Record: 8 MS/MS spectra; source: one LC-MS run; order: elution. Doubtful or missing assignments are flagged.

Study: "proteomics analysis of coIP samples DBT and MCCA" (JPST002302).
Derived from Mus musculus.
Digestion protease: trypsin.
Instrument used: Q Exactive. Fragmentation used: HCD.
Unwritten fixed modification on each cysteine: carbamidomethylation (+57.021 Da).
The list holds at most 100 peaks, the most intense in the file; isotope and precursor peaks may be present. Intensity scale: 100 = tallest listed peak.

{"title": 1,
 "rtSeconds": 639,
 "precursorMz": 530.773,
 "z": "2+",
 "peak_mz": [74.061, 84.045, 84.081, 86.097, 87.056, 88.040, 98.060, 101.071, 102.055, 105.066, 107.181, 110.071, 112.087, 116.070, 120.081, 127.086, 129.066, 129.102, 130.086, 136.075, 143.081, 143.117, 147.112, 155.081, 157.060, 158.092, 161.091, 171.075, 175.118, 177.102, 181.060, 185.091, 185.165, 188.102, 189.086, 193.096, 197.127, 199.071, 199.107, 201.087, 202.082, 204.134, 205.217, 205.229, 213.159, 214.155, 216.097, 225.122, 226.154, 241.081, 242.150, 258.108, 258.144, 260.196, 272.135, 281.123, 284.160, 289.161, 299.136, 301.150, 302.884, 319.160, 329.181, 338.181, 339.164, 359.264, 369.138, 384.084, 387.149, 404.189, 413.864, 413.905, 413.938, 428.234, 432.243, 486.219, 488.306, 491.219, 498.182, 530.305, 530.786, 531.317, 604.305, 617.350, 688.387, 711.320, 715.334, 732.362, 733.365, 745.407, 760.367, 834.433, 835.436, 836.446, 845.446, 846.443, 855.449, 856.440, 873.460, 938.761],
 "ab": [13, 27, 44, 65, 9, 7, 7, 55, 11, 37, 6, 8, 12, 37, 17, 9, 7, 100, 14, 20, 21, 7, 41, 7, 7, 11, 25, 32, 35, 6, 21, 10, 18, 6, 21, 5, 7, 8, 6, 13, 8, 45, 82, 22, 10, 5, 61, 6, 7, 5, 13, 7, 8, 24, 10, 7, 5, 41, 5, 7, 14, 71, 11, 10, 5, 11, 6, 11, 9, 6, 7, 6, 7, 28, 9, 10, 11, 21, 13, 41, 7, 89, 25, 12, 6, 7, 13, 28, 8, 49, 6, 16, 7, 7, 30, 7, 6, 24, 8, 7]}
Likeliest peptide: SQLQISN[+0.9840]NR
Estimated confidence: firm, 99%
Also possible: none
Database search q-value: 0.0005
From protein: Desmoplakin (Dsp, E9Q557)
Neutral mass: 1059.531 Da
Matched peaks: 84.045 immonium Q-NH3; 86.097 immonium L/I; 87.056 immonium N; 101.071 immonium Q; 112.087 immonium R-NH3; 158.092 y1-NH3; 175.118 y1; 188.102 a2; 199.071 b2-NH3; 216.097 b2; 272.135 y2-NH3; 289.161 y2; 329.181 b3; 404.189 y3; 491.219 y4; 604.305 y5; 715.334 y6-NH3; 732.362 y6; 733.365 y6 M+1; 845.446 y7; 846.443 y7 M+1

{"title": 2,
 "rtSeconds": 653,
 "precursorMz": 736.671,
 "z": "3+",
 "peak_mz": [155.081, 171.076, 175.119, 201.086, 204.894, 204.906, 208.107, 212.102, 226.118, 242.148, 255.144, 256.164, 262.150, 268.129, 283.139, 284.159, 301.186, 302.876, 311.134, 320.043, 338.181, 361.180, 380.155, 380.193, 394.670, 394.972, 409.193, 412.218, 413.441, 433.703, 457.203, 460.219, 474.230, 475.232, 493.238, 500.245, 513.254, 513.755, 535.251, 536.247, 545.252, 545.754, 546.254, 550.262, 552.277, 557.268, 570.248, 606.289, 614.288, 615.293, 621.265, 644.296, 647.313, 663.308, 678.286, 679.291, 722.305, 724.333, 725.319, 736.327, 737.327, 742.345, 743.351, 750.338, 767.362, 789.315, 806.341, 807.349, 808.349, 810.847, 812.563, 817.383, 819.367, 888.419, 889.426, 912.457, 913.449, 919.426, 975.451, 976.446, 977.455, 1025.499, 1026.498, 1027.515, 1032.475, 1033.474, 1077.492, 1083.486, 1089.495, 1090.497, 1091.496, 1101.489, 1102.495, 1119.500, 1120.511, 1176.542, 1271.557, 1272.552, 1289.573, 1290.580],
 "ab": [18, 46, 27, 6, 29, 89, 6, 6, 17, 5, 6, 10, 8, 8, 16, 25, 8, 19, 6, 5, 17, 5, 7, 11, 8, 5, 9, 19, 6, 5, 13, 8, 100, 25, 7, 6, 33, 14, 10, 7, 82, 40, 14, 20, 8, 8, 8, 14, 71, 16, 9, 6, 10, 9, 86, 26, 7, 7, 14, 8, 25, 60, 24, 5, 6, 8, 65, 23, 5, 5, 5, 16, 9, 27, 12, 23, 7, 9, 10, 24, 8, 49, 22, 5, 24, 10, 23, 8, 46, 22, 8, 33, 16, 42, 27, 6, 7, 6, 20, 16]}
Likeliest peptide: GPAGPP[+15.9949]GPP[+15.9949]GASGSP[+15.9949]GLQGM[+15.9949]P[+15.9949]GER
Estimated confidence: fair, 65%
Also possible: none
Neutral mass: 2206.991 Da
Matched peaks: 155.081 b2; 171.076 internal P[+15.9949]G; 175.119 y1; 201.086 internal SP[+15.9949]; 208.107 b3-H2O; 226.118 b3; 242.148 internal LQ; 255.144 a4; 268.129 internal GPP[+15.9949]; 283.139 b4; 284.159 internal P[+15.9949]GL; 311.134 y5^2; 361.180 y3; 380.193 b5; 394.670 y7-H2O^2; 412.218 internal P[+15.9949]GLQ; 457.203 y4-NH3; 460.219 y8^2; 474.230 y4; 475.232 y4 M+1; 493.238 b6; 513.254 y10-CH4SO^2; 513.755 y10-CH4SO^2 M+1; 535.251 internal PP[+15.9949]GPP[+15.9949]G; 536.247 y10-H2O^2; 545.252 y10^2; 545.754 y10^2 M+1; 546.254 y10^2 M+2; 550.262 b7; 557.268 y5-CH4SO; 614.288 y6-CH4SO; 615.293 y6-CH4SO M+1; 621.265 y5; 647.313 b8; 678.286 y6; 679.291 y6 M+1; 742.345 b9-H2O; 743.351 b9-H2O M+1; 789.315 y7-NH3; 806.341 y7; 807.349 y7 M+1; 808.349 y7 M+2; 817.383 b10; 888.419 b11; 889.426 b11 M+1; 912.457 y9-CH4SO; 919.426 y8; 975.451 b12; 976.446 y9; 977.455 y9 M+1; 1025.499 y10-CH4SO; 1026.498 y10-CH4SO M+1; 1032.475 b13; 1033.474 b13 M+1; 1089.495 y10; 1090.497 y10 M+1; 1091.496 y10 M+2; 1101.489 b14-H2O; 1102.495 b14-H2O M+1; 1119.500 b14; 1120.511 b14 M+1; 1176.542 y11; 1271.557 b16-H2O; 1272.552 b16-H2O M+1; 1289.573 b16; 1290.580 b16 M+1

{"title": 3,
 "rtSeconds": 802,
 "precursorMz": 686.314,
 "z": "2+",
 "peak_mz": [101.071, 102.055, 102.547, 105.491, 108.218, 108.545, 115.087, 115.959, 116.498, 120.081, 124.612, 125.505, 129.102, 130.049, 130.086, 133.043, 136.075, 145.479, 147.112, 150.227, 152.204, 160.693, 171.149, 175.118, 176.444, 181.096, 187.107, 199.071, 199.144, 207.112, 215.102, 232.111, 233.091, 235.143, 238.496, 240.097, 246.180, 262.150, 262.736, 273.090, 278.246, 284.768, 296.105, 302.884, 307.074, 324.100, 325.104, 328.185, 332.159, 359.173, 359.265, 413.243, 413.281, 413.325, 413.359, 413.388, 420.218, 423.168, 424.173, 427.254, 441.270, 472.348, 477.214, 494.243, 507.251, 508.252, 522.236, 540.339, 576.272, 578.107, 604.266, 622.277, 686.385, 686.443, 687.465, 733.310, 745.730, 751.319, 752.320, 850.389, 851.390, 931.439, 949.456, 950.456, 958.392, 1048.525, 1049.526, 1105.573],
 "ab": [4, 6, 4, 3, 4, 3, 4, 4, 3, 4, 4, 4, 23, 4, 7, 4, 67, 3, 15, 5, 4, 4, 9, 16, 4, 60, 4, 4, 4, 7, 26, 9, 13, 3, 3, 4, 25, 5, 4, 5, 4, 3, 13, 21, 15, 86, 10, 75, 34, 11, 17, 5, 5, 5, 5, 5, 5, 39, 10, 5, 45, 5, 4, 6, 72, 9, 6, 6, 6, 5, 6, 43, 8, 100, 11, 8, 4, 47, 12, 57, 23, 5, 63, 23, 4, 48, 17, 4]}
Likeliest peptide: YCVVVEN[+0.9840]STGSR
Estimated confidence: firm, 99%
Also possible: none
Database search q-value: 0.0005
From protein: Titin (Ttn, A2ASS6)
Neutral mass: 1370.613 Da
Matched peaks: 102.055 immonium E; 133.043 immonium C(cam); 136.075 immonium Y; 171.149 internal VV-CO; 175.118 y1; 199.144 internal VV; 262.150 y2; 296.105 a2; 324.100 b2; 325.104 b2 M+1; 328.185 internal VVE; 359.173 internal CVV; 420.218 y4; 423.168 b3; 424.173 b3 M+1; 427.254 internal VVVE; 494.243 a4; 507.251 y5; 508.252 y5 M+1; 522.236 b4; 604.266 y6-H2O; 622.277 y6; 733.310 y7-H2O; 751.319 y7; 752.320 y7 M+1; 850.389 y8; 851.390 y8 M+1; 931.439 y9-H2O; 949.456 y9; 950.456 y9 M+1; 1048.525 y10; 1049.526 y10 M+1

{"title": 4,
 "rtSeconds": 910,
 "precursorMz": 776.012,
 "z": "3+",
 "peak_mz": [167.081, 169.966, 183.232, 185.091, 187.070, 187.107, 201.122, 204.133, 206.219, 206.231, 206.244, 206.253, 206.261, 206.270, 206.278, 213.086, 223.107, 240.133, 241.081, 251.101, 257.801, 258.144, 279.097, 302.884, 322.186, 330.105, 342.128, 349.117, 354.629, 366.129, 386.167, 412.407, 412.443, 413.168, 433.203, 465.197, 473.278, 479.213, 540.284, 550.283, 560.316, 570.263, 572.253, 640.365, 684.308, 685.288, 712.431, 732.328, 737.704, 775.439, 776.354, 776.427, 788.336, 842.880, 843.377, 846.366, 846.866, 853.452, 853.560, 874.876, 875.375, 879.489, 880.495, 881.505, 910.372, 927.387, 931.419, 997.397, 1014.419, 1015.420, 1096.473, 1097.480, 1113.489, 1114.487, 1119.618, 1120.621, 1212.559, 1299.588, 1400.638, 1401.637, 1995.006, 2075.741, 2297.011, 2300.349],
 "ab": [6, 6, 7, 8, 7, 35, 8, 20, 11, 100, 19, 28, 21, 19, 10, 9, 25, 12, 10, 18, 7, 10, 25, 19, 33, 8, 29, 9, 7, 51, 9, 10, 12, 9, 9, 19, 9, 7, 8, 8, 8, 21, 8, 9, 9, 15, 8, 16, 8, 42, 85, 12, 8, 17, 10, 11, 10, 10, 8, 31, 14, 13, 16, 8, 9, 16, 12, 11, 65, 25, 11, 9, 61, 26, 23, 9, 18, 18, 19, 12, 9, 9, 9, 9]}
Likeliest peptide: VSYDLGSGM[+15.9949]TSVVSNQN[+0.9840]HNDGK
Estimated confidence: fair, 75%
Also possible: VSYDLGSGM[+15.9949]TSVVSNQ[+0.9840]NHNDGK [speculative, 15%]
From protein: Laminin subunit alpha-2 (Lama2, Q60675)
Neutral mass: 2325.014 Da
Matched peaks for the leading candidate: 187.107 b2; 204.133 y2; 240.133 internal LGS-H2O; 258.144 internal LGS; 349.117 internal GSGM[+15.9949]; 366.129 internal SYD; 433.203 y4; 465.197 b4; 479.213 internal SYDL; 570.263 y5; 685.288 y6; 842.880 y17-CH4SO^2; 843.377 y17-CH4SO^2 M+1; 846.366 y16^2; 846.866 y16^2 M+1; 874.876 y17^2; 875.375 y17^2 M+1; 927.387 y8; 931.419 y18^2; 997.397 y9-NH3; 1014.419 y9; 1015.420 y9 M+1; 1113.489 y10; 1114.487 y10 M+1; 1212.559 y11; 1299.588 y12; 1400.638 y13; 1401.637 y13 M+1

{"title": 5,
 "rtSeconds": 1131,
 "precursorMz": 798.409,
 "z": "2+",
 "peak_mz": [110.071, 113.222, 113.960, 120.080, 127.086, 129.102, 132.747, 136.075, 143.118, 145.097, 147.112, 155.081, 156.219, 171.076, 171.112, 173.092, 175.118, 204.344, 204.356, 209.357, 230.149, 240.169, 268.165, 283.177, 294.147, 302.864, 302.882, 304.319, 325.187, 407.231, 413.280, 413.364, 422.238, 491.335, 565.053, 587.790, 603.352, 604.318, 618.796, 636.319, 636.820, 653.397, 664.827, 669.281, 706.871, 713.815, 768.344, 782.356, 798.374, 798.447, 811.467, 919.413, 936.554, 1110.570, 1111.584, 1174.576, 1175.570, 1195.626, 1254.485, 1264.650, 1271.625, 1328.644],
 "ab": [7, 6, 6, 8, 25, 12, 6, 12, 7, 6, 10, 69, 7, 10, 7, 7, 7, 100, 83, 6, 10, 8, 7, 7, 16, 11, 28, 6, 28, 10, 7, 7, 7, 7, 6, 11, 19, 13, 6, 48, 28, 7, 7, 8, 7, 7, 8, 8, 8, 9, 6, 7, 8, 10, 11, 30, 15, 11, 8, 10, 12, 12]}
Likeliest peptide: [+26.0157]-AGIGPPSDASNPVLM[+15.9949]K
Estimated confidence: fair, 80%
Also possible: none
Neutral mass: 1594.803 Da
Matched peaks: 127.086 a2; 129.102 y1-H2O; 147.112 y1; 155.081 b2; 230.149 y2-CH4SO; 240.169 a3; 268.165 b3; 294.147 y2; 325.187 b4; 407.231 y3; 422.238 b5; 587.790 y11^2; 603.352 y5; 604.318 y12-CH4SO^2; 636.319 y12^2; 636.820 y12^2 M+1; 653.397 y6-CH4SO; 664.827 y13^2; 811.467 y8-CH4SO; 1110.570 y11-CH4SO; 1174.576 y11; 1175.570 y11 M+1; 1264.650 y13-CH4SO; 1271.625 y12; 1328.644 y13

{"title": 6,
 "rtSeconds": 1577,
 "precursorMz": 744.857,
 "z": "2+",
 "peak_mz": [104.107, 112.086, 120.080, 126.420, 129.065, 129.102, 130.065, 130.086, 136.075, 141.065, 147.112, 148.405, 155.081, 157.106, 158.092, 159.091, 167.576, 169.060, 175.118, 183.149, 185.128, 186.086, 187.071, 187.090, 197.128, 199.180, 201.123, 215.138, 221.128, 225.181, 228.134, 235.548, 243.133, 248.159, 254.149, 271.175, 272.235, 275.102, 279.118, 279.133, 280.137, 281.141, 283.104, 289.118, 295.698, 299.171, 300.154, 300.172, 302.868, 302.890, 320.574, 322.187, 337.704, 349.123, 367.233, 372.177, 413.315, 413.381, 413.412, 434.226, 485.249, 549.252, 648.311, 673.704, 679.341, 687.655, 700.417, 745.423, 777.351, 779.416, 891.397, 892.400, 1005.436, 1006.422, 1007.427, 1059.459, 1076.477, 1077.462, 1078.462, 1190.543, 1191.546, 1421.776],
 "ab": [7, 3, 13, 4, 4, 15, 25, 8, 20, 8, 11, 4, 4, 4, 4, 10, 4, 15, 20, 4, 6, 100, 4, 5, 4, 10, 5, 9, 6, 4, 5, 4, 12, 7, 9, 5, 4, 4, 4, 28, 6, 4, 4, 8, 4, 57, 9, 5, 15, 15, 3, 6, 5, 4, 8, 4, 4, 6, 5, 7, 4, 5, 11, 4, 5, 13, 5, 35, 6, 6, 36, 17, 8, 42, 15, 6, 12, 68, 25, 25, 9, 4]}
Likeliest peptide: ANLLAN[+0.9840]NEYYFR
Estimated confidence: firm, 99%
Also possible: none
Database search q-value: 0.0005
From protein: Titin (Ttn, A2ASS6)
Neutral mass: 1487.699 Da
Matched peaks: 112.086 immonium R-NH3; 120.080 immonium F; 136.075 immonium Y; 157.106 y1-H2O; 158.092 a2; 169.060 b2-NH3; 175.118 y1; 185.128 internal LA; 186.086 b2; 187.071 internal AN[+0.9840]; 187.090 b2 M+1; 228.134 internal NL; 271.175 a3; 299.171 b3; 300.154 internal LAN[+0.9840]; 300.172 b3 M+1; 322.187 y2; 485.249 y3; 648.311 y4; 777.351 y5; 891.397 y6; 892.400 y6 M+1; 1006.422 y7; 1007.427 y7 M+1; 1077.462 y8; 1078.462 y8 M+1; 1190.543 y9; 1191.546 y9 M+1

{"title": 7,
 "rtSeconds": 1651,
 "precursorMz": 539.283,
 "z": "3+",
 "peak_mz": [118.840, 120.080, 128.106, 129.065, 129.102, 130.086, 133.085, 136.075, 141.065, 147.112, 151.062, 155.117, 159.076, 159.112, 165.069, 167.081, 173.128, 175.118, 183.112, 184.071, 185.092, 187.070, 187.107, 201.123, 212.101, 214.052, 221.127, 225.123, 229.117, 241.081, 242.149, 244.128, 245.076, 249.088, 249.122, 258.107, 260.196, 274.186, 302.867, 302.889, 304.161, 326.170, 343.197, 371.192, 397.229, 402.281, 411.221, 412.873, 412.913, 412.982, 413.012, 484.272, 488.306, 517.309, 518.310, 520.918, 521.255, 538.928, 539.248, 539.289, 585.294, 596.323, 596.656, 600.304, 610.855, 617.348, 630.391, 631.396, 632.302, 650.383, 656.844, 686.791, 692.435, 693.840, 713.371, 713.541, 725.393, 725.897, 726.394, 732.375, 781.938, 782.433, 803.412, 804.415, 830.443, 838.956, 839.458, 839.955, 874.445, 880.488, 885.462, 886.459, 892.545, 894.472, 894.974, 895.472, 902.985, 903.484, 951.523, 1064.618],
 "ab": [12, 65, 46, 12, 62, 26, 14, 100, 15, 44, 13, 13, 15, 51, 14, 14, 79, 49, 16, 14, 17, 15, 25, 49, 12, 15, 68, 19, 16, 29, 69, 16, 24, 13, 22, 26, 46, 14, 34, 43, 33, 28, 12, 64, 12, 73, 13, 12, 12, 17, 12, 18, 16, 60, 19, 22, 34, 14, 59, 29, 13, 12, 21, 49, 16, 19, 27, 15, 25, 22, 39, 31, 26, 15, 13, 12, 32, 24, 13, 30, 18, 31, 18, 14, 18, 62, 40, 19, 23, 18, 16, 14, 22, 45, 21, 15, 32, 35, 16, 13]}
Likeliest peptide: LQELQEAADELDLK isolated at M+1
Estimated confidence: good, 90%
Also possible: none
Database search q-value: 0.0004
From protein: Dystrophin (Dmd, P11531)
Neutral mass: 1614.827 Da (M+1 peak)
Matched peaks: 129.102 y1-H2O; 130.086 y1-NH3; 147.112 y1; 225.123 b2-NH3; 242.149 b2; 260.196 y2; 343.197 a3; 371.192 b3; 484.272 b4; 488.306 y4; 617.348 y5; 732.375 y6; 803.412 y7; 804.415 y7 M+1; 874.445 y8

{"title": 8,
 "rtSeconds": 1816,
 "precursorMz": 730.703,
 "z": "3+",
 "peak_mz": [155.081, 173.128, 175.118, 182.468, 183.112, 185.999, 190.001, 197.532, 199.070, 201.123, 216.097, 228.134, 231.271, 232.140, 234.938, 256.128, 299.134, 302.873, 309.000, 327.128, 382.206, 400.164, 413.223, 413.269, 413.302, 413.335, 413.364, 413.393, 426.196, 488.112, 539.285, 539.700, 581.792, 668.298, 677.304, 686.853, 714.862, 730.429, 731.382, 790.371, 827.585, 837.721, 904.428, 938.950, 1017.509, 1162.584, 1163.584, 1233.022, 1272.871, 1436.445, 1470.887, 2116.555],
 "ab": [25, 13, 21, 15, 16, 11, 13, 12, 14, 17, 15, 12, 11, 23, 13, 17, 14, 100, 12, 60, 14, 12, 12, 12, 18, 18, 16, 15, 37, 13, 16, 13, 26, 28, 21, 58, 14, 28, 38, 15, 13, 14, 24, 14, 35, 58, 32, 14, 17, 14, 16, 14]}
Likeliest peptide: [+26.0157]-DGQVISTSTLPGVQISFSDGR
Estimated confidence: tentative, 40%
Also possible: none
Neutral mass: 2189.087 Da
Matched peaks: 175.118 y1; 199.070 b2; 232.140 y2; 299.134 a3; 327.128 b3; 382.206 internal PGVQ; 426.196 b4; 539.285 b5; 581.792 y11^2; 668.298 y6; 1162.584 y11; 1163.584 y11 M+1